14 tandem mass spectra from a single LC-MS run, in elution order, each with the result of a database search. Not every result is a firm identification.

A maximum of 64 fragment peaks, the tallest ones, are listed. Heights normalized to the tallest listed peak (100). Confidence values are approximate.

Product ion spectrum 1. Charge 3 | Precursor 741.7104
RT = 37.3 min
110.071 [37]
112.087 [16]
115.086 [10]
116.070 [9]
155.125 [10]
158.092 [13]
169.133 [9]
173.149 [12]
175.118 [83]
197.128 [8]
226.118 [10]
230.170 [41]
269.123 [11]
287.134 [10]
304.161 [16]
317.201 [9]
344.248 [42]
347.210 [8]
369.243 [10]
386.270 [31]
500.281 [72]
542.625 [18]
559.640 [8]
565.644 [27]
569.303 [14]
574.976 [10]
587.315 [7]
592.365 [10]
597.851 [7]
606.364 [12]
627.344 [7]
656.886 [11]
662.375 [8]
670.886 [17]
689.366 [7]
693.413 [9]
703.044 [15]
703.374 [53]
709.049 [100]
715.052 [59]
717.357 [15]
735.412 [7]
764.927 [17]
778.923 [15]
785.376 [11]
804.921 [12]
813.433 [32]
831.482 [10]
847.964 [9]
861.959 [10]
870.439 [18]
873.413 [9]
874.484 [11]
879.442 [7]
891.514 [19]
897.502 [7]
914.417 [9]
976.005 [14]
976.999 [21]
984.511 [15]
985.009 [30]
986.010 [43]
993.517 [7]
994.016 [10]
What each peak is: {"112.087": "immonium R-NH3", "158.092": "y1-NH3+", "169.133": "internal PV-CO", "175.118": "y1+", "197.128": "internal PV", "230.170": "cleaved tag", "287.134": "y2-NH3+", "304.161": "y2+", "386.270": "b1+", "500.281": "y4+", "569.303": "y5-H3PO4+", "597.851": "b6-NH3++", "606.364": "b6++", "662.375": "b7-NH3++", "670.886": "b7++", "709.049": "prec-H3PO4+++", "778.923": "b9++", "785.376": "y7-H3PO4+", "813.433": "b10-H3PO4++", "861.959": "b11-H3PO4++", "870.439": "y13-H3PO4++", "914.417": "y8-H3PO4+"}
ID: [TMT6plex]-RPNK[TMT6plex]QEESES[Phospho]PVER (prob. 98%)

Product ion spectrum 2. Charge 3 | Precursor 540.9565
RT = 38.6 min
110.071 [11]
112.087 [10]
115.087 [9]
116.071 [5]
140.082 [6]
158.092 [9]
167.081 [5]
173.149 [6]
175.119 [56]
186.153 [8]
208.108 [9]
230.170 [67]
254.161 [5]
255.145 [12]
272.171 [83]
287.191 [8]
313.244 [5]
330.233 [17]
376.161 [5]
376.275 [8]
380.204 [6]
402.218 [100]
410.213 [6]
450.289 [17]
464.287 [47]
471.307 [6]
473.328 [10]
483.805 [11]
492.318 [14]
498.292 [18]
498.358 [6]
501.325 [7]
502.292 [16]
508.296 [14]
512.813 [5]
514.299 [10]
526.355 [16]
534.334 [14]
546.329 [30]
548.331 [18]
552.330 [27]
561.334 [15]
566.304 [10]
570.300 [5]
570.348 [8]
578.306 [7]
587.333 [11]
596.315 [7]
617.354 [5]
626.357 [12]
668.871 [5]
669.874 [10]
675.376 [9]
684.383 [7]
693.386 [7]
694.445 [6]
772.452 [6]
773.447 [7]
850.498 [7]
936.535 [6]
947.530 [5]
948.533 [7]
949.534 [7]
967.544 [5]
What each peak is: {"112.087": "immonium R-NH3", "158.092": "y1-NH3+", "175.119": "y1+", "230.170": "cleaved tag", "254.161": "y2-H2O+", "255.145": "y2-NH3+", "272.171": "y2+", "287.191": "b1+", "402.218": "b2+", "464.287": "b5++", "508.296": "prec-H3PO4+++", "512.813": "b6++", "526.355": "internal PAK[TMT6plex]", "548.331": "b7++", "561.334": "y9-H3PO4++", "596.315": "y6-H3PO4+", "626.357": "b9-H3PO4++", "694.445": "internal PAK[TMT6plex]PA"}
ID: [TMT6plex]-GDPAK[TMT6plex]PASS[Phospho]PR (prob. 95%)

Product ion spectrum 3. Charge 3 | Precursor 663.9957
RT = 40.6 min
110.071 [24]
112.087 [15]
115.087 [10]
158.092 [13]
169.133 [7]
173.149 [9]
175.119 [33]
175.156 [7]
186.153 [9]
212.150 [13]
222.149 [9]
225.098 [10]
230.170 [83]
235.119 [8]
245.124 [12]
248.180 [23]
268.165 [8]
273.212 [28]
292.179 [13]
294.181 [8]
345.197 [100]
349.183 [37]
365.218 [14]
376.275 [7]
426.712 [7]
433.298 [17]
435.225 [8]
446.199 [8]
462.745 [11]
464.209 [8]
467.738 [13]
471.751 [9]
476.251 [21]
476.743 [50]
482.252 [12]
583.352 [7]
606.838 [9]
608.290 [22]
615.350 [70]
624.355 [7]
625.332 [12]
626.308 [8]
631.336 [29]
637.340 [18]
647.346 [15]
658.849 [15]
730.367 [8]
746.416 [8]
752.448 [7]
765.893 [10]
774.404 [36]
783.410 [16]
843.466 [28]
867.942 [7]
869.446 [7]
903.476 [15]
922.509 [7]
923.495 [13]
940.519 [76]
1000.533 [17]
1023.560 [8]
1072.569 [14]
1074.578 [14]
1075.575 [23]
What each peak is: {"110.071": "immonium H", "112.087": "immonium R-NH3", "158.092": "y1-NH3+", "175.119": "y1+", "225.098": "internal HS", "230.170": "cleaved tag", "245.124": "y2-NH3+", "268.165": "internal PVA", "294.181": "internal PPV", "345.197": "b1+", "349.183": "y3+", "365.218": "internal PPVA", "446.199": "y4-NH3+", "476.743": "b7-H3PO4++", "482.252": "b2+", "626.308": "b4+", "631.336": "prec-H3PO4+++", "647.346": "y6+", "658.849": "b11-H3PO4++", "746.416": "y7+", "774.404": "y15-H3PO4++", "843.466": "y8+", "922.509": "y9-H2O+", "923.495": "y9-NH3+", "940.519": "y9+", "1023.560": "y10-H2O+"}
ID: [TMT6plex]-N[Deamidated]HSGS[Phospho]RTPPVALNSSR (prob. 90%)

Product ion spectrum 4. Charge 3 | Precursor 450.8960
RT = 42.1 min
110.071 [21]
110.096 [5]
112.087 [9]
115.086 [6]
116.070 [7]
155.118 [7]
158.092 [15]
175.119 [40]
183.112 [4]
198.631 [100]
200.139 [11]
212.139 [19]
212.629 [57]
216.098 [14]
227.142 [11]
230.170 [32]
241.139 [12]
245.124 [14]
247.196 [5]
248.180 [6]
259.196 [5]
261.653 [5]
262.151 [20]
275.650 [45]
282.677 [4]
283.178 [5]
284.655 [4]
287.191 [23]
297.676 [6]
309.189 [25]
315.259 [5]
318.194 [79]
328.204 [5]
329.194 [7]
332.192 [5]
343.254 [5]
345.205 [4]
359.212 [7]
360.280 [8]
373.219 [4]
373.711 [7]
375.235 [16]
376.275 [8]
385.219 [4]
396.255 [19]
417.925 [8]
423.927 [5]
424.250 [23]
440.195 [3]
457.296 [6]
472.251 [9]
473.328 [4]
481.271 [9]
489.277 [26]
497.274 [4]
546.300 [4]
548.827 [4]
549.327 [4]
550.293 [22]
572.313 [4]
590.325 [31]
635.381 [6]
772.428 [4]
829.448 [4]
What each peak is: {"110.071": "immonium H", "112.087": "immonium R-NH3", "158.092": "y1-NH3+", "175.119": "y1+", "212.629": "b2++", "216.098": "internal TN", "230.170": "cleaved tag", "241.139": "b3++", "245.124": "y2-NH3+", "259.196": "a1+", "262.151": "y2+", "275.650": "b4-H3PO4++", "287.191": "b1+", "332.192": "b5-H3PO4++", "375.235": "y3+", "396.255": "a2+", "424.250": "b2+", "472.251": "y4-NH3+", "481.271": "b3+", "489.277": "y4+", "550.293": "b4-H3PO4+", "572.313": "y5-H2O+", "590.325": "y5+", "772.428": "y7-H3PO4+", "829.448": "y8-H3PO4+"}
ID: [TMT6plex]-GHGS[Phospho]LTNISR (prob. 99%)

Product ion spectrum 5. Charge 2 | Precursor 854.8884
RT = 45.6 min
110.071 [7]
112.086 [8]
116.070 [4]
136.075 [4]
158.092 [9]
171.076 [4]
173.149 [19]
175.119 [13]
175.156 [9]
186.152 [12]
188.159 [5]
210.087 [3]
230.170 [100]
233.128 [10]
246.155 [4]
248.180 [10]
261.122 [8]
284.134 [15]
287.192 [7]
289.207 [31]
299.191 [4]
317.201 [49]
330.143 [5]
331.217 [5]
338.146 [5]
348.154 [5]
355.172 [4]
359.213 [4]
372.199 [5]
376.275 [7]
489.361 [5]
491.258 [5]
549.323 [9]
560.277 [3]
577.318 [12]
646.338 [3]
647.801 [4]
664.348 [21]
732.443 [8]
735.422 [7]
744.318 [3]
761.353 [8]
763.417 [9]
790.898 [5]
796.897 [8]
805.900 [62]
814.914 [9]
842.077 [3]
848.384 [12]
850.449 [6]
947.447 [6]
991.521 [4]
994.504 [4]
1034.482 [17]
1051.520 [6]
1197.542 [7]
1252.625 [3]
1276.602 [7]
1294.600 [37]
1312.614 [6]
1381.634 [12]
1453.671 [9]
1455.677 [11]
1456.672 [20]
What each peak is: {"112.086": "immonium R-NH3", "136.075": "immonium Y", "158.092": "y1-NH3+", "175.119": "y1+", "230.170": "cleaved tag", "233.128": "internal PY-CO", "261.122": "internal PY", "289.207": "a1+", "317.201": "b1+", "330.143": "internal PYS-H2O", "348.154": "internal PYS", "372.199": "y4-H3PO4+", "549.323": "a3+", "560.277": "y6-H3PO4+", "577.318": "b3+", "646.338": "b4-H2O+", "647.801": "y14-H3PO4++", "664.348": "b4+", "735.422": "a5+", "761.353": "y9-H3PO4+", "763.417": "b5+", "805.900": "prec-H3PO4++", "848.384": "y10-H3PO4+", "850.449": "b6+", "947.447": "y11-H3PO4+", "994.504": "b8+", "1034.482": "y12-H3PO4+", "1051.520": "b9+", "1197.542": "y13-H3PO4+", "1294.600": "y14-H3PO4+"}
ID: [TMT6plex]-SPYSVSGSGSTAGS[Phospho]R (prob. 60%); else [TMT6plex]-SPYSVSGSGS[Phospho]TAGSR (prob. 35%)

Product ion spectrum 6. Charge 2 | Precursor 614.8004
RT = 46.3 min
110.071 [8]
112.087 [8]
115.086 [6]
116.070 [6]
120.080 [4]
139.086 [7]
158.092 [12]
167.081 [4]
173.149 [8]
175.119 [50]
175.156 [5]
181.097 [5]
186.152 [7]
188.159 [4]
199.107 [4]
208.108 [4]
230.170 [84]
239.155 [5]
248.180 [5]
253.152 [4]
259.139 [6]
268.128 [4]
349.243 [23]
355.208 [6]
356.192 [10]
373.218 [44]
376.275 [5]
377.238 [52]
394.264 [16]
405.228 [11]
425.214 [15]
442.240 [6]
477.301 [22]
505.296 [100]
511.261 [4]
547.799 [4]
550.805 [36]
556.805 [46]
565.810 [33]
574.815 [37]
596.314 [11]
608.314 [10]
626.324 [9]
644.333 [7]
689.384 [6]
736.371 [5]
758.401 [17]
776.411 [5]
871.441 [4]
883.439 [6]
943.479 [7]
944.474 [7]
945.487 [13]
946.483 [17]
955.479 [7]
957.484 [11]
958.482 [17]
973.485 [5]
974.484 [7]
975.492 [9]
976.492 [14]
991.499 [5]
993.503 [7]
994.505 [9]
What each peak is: {"112.087": "immonium R-NH3", "120.080": "immonium F", "158.092": "y1-NH3+", "175.119": "y1+", "181.097": "internal PT-H2O", "199.107": "internal PT", "230.170": "cleaved tag", "259.139": "y2-NH3+", "349.243": "a1+", "355.208": "y3-H2O+", "356.192": "y3-NH3+", "373.218": "y3+", "377.238": "b1+", "442.240": "y4-H3PO4+", "477.301": "a2+", "505.296": "b2+", "565.810": "prec-H3PO4++", "626.324": "y6-H3PO4+", "689.384": "b4+", "758.401": "b5-H3PO4+"}
ID: [TMT6plex]-FQPSS[Phospho]PTR (prob. 98%)

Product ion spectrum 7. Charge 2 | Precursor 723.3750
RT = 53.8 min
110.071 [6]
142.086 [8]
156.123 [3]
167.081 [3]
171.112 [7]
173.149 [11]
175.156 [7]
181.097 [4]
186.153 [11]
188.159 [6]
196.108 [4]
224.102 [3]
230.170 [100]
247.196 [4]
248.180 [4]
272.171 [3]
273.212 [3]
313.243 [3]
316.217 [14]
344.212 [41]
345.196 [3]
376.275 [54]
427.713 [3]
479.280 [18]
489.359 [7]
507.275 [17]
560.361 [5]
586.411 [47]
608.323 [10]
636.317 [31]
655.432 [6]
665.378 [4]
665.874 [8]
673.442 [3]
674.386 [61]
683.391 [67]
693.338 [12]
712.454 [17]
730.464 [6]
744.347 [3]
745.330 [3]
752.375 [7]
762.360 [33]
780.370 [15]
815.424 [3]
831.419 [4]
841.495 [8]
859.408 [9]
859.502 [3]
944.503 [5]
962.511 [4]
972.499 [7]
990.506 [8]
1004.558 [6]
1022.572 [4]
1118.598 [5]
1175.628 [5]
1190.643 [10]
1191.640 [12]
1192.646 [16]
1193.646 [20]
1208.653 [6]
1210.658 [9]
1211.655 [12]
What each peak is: {"230.170": "cleaved tag", "316.217": "a1+", "344.212": "b1+", "376.275": "y1+", "479.280": "a2+", "489.359": "y2+", "507.275": "b2+", "586.411": "y3+", "608.323": "a3+", "636.317": "b3+", "655.432": "y4-H3PO4+", "674.386": "prec-H3PO4++", "693.338": "b4+", "712.454": "y5-H3PO4+", "762.360": "b5-H3PO4+", "841.495": "y6-H3PO4+", "859.408": "b6-H3PO4+", "972.499": "b7-H3PO4+", "1004.558": "y7-H3PO4+"}
ID: [TMT6plex]-NYEGS[Phospho]PIK[TMT6plex] (prob. 99%)

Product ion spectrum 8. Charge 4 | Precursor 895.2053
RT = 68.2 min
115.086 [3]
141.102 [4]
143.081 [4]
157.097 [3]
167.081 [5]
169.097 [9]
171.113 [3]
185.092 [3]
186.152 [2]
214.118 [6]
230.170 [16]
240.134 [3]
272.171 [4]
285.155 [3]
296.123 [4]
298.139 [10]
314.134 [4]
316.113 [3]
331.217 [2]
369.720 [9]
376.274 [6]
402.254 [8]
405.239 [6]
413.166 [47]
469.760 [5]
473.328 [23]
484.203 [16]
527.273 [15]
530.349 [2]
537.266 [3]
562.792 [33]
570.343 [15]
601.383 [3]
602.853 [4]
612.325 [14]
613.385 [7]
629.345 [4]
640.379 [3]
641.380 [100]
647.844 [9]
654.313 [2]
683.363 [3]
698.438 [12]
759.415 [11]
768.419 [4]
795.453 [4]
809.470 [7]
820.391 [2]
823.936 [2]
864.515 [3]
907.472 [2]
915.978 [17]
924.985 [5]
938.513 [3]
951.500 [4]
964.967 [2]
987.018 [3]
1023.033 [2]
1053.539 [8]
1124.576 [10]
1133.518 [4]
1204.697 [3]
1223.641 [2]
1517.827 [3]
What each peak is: {"115.086": "internal AA-CO", "141.102": "internal AP-CO", "143.081": "internal AA", "157.097": "internal PS-CO", "167.081": "internal PS-H2O", "169.097": "internal AP", "171.113": "internal AV", "185.092": "internal PS", "214.118": "internal AAA", "230.170": "cleaved tag", "240.134": "internal APA", "285.155": "internal AAAA", "296.123": "internal PSE-H2O", "298.139": "internal PAE", "314.134": "internal PSE", "316.113": "internal AED", "331.217": "b1+", "376.274": "y1+", "402.254": "b2+", "413.166": "internal PAED", "473.328": "y2+", "484.203": "internal PAEDA", "537.266": "internal PAAPAE", "570.343": "b4+", "601.383": "y3+", "602.853": "y9-H3PO4++", "613.385": "a5+", "641.380": "b5+", "698.438": "y4+", "759.415": "y12-H3PO4++", "809.470": "b7+", "823.936": "y13-H3PO4++", "864.515": "y6-H3PO4+", "915.978": "y15-H3PO4++", "938.513": "b8+", "951.500": "y16-H3PO4++", "964.967": "y15++", "987.018": "y17-H3PO4++", "1053.539": "b9+", "1124.576": "b10+", "1204.697": "y9-H3PO4+", "1223.641": "b11+", "1517.827": "y12-H3PO4+"}
ID: [TMT6plex]-TAPAAPAEDAVAAAAAAPSEPSEPSRPS[Phospho]PQPK[TMT6plex] (prob. 80%); else [TMT6plex]-TAPAAPAEDAVAAAAAAPSEPSEPS[Phospho]RPSPQPK[TMT6plex] (prob. 15%)

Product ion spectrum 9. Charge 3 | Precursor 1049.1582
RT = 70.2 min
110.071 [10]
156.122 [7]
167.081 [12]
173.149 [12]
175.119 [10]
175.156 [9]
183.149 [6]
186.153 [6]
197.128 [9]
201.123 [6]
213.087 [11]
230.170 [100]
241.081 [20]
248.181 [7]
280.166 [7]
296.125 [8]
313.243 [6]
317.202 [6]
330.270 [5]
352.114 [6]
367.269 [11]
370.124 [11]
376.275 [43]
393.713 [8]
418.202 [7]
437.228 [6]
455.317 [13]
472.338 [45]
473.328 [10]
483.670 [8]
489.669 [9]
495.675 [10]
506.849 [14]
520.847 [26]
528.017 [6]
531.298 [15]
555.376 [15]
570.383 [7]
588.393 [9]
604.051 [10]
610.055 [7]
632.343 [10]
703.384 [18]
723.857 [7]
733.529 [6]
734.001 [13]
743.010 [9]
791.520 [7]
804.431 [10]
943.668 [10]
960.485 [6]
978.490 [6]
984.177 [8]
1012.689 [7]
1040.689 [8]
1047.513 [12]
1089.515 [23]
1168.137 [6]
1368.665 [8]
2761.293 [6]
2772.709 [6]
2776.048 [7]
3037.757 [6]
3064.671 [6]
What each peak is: {"230.170": "cleaved tag", "317.202": "b1+", "418.202": "y3+", "531.298": "b3+", "632.343": "b4+", "703.384": "b5+", "804.431": "b6+", "960.485": "b8-H2O+", "978.490": "b8+", "1047.513": "b9-H2O+", "1089.515": "y10+", "1368.665": "y13-H3PO4+"}
ID: [TMT6plex]-SVDTATSSSLSTPSEPLS[Phospho]PTSSLGEERN (prob. 70%); else [TMT6plex]-SVDTATSSS[Phospho]LSTPSEPLSPTSSLGEERN (prob. 5%); else [TMT6plex]-SVDTATSSSLST[Phospho]PSEPLSPTSSLGEERN (prob. 5%); else something else (prob. 20%)

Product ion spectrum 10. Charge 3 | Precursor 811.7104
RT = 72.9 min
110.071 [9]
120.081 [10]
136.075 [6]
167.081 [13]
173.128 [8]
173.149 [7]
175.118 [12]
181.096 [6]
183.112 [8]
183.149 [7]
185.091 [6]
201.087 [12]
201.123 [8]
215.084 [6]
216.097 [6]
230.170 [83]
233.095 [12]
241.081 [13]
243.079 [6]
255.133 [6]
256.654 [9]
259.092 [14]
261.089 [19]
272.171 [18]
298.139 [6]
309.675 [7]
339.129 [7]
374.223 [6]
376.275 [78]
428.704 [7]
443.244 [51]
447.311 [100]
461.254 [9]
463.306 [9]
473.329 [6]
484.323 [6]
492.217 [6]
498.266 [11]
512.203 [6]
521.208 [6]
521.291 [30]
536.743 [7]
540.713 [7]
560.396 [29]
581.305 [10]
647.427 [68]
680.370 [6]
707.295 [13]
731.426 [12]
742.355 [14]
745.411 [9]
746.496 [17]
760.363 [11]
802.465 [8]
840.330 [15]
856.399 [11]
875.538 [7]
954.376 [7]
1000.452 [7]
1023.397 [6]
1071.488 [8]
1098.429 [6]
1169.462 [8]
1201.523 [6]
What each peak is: {"167.081": "internal PS-H2O", "173.128": "internal SL-CO", "183.112": "internal SL-H2O", "185.091": "internal PS", "201.087": "internal AE", "201.123": "internal SL", "216.097": "internal SGA", "230.170": "cleaved tag", "233.095": "internal EM-CO", "241.081": "internal EE-H2O", "243.079": "internal EM-H2O", "259.092": "internal EE", "261.089": "internal EM", "374.223": "b2+", "376.275": "y1+", "443.244": "b3-H3PO4+", "447.311": "y2+", "560.396": "y3+", "647.427": "y4+", "707.295": "b5-H2O+", "742.355": "b6-H3PO4+", "746.496": "y5+", "840.330": "b6+", "856.399": "b7-H3PO4+", "875.538": "y6+", "954.376": "b7+", "1000.452": "b9-H3PO4+", "1023.397": "b8-H2O+", "1071.488": "b10-H3PO4+", "1098.429": "b9+", "1169.462": "b10+"}
ID: [TMT6plex]-SGS[Phospho]PSDNSGAEEMEVSLAK[TMT6plex] (prob. 90%); else [TMT6plex]-SGSPS[Phospho]DNSGAEEMEVSLAK[TMT6plex] (prob. 10%)

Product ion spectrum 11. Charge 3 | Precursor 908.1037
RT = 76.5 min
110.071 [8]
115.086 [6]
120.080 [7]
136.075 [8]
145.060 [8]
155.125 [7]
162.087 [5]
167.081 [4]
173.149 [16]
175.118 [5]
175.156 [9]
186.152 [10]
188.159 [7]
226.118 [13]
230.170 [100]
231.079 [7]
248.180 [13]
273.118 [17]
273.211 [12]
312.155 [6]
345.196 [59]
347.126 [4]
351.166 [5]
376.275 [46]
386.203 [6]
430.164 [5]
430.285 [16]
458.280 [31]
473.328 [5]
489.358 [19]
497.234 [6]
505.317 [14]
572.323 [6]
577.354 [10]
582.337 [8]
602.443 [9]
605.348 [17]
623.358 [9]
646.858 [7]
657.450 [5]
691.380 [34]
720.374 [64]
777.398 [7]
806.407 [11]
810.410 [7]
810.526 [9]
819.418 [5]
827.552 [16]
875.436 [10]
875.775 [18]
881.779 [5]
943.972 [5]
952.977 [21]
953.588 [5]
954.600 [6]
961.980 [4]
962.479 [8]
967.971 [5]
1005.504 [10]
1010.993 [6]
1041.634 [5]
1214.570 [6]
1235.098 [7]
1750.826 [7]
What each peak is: {"120.080": "immonium F", "230.170": "cleaved tag", "345.196": "b1+", "376.275": "y1+", "430.285": "a2+", "458.280": "b2+", "505.317": "y2+", "577.354": "a3+", "582.337": "y6++", "605.348": "b3+", "646.858": "y7++", "691.380": "y4+", "720.374": "b4+", "777.398": "b5+", "806.407": "y5+", "810.410": "y10-H3PO4++", "875.436": "prec-H3PO4+++", "875.775": "prec-H3PO4+++ 13C", "952.977": "y13-H3PO4++", "1005.504": "b7+"}
ID: [TMT6plex]-DLFN[Deamidated]GLDS[Phospho]EEEK[TMT6plex]DGEEK[TMT6plex] (prob. 90%)

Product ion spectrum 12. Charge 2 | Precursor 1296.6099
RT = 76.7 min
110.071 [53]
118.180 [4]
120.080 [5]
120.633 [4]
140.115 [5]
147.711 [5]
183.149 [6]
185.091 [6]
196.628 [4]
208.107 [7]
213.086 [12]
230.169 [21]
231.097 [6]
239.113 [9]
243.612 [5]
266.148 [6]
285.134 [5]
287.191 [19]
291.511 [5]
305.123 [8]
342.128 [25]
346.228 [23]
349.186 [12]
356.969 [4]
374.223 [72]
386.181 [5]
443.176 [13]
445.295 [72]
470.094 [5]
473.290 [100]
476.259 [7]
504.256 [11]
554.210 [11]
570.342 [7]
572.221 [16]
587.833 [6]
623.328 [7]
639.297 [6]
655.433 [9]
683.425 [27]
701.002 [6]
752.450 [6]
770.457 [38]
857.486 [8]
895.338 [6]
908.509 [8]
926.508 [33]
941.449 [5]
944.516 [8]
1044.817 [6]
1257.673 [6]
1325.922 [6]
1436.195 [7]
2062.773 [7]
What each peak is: {"110.071": "immonium H", "120.080": "immonium F", "185.091": "internal SP", "213.086": "internal PD", "230.169": "cleaved tag", "239.113": "internal TH", "266.148": "internal PPA", "285.134": "internal HF", "287.191": "b1+", "342.128": "internal PDE", "346.228": "a2+", "374.223": "b2+", "386.181": "internal THF", "445.295": "a3+", "473.290": "b3+", "504.256": "internal PPATH", "570.342": "b4+", "655.433": "a5+", "683.425": "b5+", "752.450": "b6-H2O+", "770.457": "b6+", "857.486": "b7+", "926.508": "b8-H2O+", "944.516": "b8+"}
ID: [TMT6plex]-GSVPLSSSPPATHFPDET[Phospho]EITN (prob. 25%); else [TMT6plex]-GSVPLSSSPPAT[Phospho]HFPDETEITN (prob. 25%); else [TMT6plex]-GSVPLSSSPPATHFPDETEIT[Phospho]N (prob. 20%); else [TMT6plex]-GSVPLSSS[Phospho]PPATHFPDETEITN (prob. 15%); else something else (prob. 15%)

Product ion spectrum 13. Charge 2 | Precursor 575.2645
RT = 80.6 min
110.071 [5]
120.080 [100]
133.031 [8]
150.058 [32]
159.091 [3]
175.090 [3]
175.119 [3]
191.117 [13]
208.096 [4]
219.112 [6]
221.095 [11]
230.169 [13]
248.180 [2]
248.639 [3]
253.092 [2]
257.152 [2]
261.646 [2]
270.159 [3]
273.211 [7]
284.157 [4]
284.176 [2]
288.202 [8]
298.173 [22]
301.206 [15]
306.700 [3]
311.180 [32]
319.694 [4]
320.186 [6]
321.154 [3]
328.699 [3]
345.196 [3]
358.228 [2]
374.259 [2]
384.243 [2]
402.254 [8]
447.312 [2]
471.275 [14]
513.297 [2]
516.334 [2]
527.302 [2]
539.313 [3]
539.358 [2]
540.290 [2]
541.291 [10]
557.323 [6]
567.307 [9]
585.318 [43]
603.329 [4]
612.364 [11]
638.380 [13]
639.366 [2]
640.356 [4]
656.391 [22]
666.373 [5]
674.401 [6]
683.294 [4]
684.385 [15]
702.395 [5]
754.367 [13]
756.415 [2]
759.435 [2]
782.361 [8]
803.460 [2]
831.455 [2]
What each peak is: {"120.080": "immonium F", "150.058": "y1+", "191.117": "internal FA-CO", "219.112": "internal FA", "221.095": "y2+", "230.169": "cleaved tag", "273.211": "a1+", "301.206": "b1+", "374.259": "a2+", "384.243": "b2-H2O+", "402.254": "b2+", "471.275": "b3-H3PO4+", "585.318": "b4-H3PO4+", "683.294": "b4+", "684.385": "b5-H3PO4+", "754.367": "a5+", "782.361": "b5+", "831.455": "b6-H3PO4+"}
ID: [TMT6plex]-ATS[Phospho]NVFAM (prob. 98%)

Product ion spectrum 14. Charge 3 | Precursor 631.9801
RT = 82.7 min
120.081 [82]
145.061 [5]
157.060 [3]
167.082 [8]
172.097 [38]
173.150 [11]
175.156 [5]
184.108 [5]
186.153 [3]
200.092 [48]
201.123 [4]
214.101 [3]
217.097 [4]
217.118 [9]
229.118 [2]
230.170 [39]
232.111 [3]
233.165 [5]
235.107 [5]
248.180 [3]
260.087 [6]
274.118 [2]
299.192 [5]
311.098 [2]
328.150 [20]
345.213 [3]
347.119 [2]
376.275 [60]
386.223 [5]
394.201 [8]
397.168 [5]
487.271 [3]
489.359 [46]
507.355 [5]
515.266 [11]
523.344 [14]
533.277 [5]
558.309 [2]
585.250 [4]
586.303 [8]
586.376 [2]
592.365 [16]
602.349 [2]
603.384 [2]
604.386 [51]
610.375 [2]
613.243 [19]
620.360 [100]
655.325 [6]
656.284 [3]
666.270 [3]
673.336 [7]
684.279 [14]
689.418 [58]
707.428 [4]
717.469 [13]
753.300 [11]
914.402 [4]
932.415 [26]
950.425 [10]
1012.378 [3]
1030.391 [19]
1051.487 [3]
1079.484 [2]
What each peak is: {"120.081": "immonium F", "145.061": "internal SG", "201.123": "internal LD-CO", "229.118": "internal LD", "230.170": "cleaved tag", "260.087": "internal SGD", "347.119": "internal SSGD", "376.275": "y1+", "386.223": "b2-H3PO4+", "397.168": "b1+", "489.359": "y2+", "515.266": "b3-H3PO4+", "585.250": "a3+", "586.303": "b4-H3PO4+", "586.376": "y3-H2O+", "604.386": "y3+", "613.243": "b3+", "656.284": "a4+", "666.270": "b4-H2O+", "673.336": "b5-H3PO4+", "684.279": "b4+", "717.469": "y4+", "753.300": "b5-H2O+", "932.415": "b8-H3PO4+", "1012.378": "b8-H2O+", "1030.391": "b8+", "1079.484": "b9-H3PO4+"}
ID: [TMT6plex]-S[Phospho]SEASSGDFLDLK[TMT6plex] (prob. 85%); else [TMT6plex]-SS[Phospho]EASSGDFLDLK[TMT6plex] (prob. 10%)

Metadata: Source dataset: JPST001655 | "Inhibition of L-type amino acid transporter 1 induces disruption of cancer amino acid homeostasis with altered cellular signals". In terms of species, the sample is from Homo sapiens. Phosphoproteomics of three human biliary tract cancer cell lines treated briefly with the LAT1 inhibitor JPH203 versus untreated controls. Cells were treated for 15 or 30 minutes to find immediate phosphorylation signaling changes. Conditions of this sample: material: biliary tract cancer cells; strain: KKU-100; time: 15 min; extract: Fe(III)-IMAC phosphopeptide enrichment. The protease used was trypsin. Mass spectrometer: Q Exactive.